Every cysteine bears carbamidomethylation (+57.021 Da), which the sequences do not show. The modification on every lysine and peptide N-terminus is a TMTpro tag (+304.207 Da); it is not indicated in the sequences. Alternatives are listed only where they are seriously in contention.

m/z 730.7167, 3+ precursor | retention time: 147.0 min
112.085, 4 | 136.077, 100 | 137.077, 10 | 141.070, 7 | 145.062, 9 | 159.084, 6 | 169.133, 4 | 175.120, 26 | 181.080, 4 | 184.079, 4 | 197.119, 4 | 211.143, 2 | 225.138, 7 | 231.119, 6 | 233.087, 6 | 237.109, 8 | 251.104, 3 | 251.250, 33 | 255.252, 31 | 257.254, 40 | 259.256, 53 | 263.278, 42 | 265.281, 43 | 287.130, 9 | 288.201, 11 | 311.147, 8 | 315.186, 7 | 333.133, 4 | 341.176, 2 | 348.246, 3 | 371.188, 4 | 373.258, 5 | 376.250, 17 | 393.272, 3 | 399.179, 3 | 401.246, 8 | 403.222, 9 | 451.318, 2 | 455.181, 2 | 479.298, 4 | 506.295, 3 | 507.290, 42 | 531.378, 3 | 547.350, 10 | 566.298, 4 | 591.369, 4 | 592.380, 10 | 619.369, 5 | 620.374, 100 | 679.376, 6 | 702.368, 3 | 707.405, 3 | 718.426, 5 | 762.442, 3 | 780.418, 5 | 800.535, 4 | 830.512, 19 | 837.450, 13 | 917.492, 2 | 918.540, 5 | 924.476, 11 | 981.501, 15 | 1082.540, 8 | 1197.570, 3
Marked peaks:
mz,ion
175.120,y1
288.201,y2
403.222,y3
566.298,y4
679.376,y5
780.418,y6
837.450,y7
924.476,y8
981.501,y9
1082.540,y10
1197.570,y11
376.250,b1
507.290,b2
620.374,b3
830.512,b5
479.298,a2
592.380,a3
145.062,GS internal
211.143,LP internal
112.085,immonium R-17
136.077,immonium Y
Possible identities:
1. AMLPLYDTGSGTIYDLR [very strong, 99%]
PTMs: only the fixed ones; Formula: C92[13C]7H157N21[15N]2O30S; Theoretical neutral mass: 2189.1363 Da; Matched intensity: 50%; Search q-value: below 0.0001; From protein: heparosan-N-sulfate-glucuronate 5-epimerase (Glce, A0A9J7G0M2); Neutral mass: 2189.128 Da

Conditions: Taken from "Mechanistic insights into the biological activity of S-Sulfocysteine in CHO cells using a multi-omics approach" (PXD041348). Organism(s): Cricetulus griseus. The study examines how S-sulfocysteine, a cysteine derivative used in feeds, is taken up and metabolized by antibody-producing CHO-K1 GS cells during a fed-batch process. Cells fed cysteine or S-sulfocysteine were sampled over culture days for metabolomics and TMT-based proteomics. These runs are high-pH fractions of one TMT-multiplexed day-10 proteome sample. Sample conditions: run type: fraction series; strain: CHO-K1 GS; material: cells; extract: tryptic peptides, high pH reversed-phase fraction; fraction: fraction 3. The proteins underwent trypsin digestion. Spectrometer: timsTOF Pro.